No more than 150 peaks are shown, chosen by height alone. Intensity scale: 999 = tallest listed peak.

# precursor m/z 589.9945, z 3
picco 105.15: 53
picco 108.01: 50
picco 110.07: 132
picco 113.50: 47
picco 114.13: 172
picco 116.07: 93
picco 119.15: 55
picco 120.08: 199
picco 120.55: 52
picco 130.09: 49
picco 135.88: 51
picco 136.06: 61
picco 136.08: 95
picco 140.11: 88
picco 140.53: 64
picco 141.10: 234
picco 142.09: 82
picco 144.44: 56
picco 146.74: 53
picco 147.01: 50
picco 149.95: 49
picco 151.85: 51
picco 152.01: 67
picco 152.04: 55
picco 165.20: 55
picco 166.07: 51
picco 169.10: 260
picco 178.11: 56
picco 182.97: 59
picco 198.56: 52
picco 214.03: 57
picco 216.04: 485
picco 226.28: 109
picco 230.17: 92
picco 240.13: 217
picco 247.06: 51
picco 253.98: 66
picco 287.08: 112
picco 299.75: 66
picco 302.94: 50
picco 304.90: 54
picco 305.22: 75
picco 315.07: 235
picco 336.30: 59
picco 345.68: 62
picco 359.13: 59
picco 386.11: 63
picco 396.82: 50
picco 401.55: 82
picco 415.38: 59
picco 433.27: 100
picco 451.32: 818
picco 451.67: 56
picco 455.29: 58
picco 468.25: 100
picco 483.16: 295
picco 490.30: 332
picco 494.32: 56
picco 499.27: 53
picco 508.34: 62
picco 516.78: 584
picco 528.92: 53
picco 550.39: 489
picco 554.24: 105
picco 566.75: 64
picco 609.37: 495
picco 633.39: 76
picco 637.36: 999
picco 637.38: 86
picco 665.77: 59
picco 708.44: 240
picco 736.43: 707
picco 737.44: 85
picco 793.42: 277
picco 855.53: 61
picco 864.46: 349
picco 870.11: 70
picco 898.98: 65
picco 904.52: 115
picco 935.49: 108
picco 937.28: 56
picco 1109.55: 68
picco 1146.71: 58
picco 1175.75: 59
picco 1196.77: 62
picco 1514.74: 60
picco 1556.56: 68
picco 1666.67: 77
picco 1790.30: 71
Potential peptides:
  (tmtpro)-QGFVPAAY(ph)VK(tmtpro) (99%)
PTMs: a TMTpro tag on the N-terminus, phosphorylation on Y8 and a TMTpro tag on K10; Theoretical neutral mass: 1766.9618 Da; Matched intensity: 66%; Cleavages seen: 9 of 9; Source protein: Spectrin alpha chain, non-erythrocytic 1 (SPTAN1, Q13813); Protein positions: 1013-1022; Taxon: Homo sapiens; Measured neutral mass: 1766.962 Da
Annotation: {"120.08": "imm. F", "136.08": "imm. Y", "141.10": "internal PA-CO", "169.10": "internal PA", "216.04": "imm. Y(ph)", "240.13": "internal PAA", "287.08": "internal AY(ph)-CO", "305.22": "intact tag", "315.07": "internal AY(ph)", "386.11": "internal AAY(ph)", "433.27": "b1", "451.32": "y1", "468.25": "y5++", "483.16": "internal PAAY(ph)", "490.30": "b2", "516.78": "y6++", "550.39": "y2", "609.37": "a3", "637.36": "b3", "708.44": "a4", "736.43": "b4", "737.44": "b4 isotope", "793.42": "y3", "864.46": "y4", "904.52": "b6", "935.49": "y5"}

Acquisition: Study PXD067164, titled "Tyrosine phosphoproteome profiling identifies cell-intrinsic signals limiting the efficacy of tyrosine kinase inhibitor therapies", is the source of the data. Species of origin: Homo sapiens. Experimental condition: material: cultured cancer cells; medium: RPMI-1640 with 10% FBS; extract: phosphotyrosine peptide immunoprecipitation then Fe-NTA enrichment. Proteolysis: trypsin. The peptide ions were fragmented by HCD; the mass spectrometer was Orbitrap Exploris 480.